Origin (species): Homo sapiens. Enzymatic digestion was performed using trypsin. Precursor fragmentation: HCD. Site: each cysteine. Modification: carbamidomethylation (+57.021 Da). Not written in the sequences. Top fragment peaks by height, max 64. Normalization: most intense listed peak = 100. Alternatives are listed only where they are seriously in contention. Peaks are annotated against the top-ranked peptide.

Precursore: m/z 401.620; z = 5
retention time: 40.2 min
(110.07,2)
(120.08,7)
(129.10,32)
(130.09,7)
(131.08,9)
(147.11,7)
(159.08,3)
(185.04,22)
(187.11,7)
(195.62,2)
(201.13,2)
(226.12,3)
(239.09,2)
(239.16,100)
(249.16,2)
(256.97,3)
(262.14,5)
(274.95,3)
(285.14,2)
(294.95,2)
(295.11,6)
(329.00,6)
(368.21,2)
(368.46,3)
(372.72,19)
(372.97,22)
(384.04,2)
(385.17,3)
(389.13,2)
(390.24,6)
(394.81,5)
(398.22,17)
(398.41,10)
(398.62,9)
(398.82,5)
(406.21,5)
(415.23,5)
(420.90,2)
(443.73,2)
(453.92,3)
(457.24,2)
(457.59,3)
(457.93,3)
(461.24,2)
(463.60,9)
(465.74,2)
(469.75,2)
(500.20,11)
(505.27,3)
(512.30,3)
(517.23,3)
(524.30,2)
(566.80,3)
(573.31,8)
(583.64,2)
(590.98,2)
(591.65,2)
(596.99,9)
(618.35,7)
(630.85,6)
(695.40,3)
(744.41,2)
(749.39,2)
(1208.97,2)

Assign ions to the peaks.
y_1 +K 147.11, y_2 +D 262.14, y_3 +K 390.24, y_3²⁺ 195.62, y_4 +D 505.27, y_5 +L 618.35, y_6 +M 749.39, y_7²⁺ +H 443.73, y_9²⁺ +VF 566.80, y_10²⁺ +K 630.85, y_10³⁺ 420.90, y_11³⁺ +K 463.60, y_14³⁺ +DDV 573.31, y_15³⁺ +A 596.99, b_5 517.23, y_1-H2O 129.10, y_1-NH3 130.09, y_3-NH3²⁺ 187.11, b_4-NH3 385.17, b_5-NH3 500.20, precursor-NH3⁵⁺ 398.22, int. SADD 389.13, int. KVFH 512.30, imm(H) 110.07, imm(F) 120.08, precursor-NH3⁵⁺+i 398.41, precursor-NH3⁵⁺+2i 398.62, precursor-NH3⁵⁺+3i 398.82

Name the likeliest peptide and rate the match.
KSADDVKKVFHMLDKDK, 0.99

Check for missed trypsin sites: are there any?
n = 4; after K1, K7, K8 and K15.

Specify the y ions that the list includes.
y1, y2, y3, y4, y5, y6, y7, y9, y10, y11, y14 and y15.

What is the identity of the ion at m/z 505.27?
The m/z 505.27 peak is y_4, meaning the last 4 residues (DKDK), charge 1+.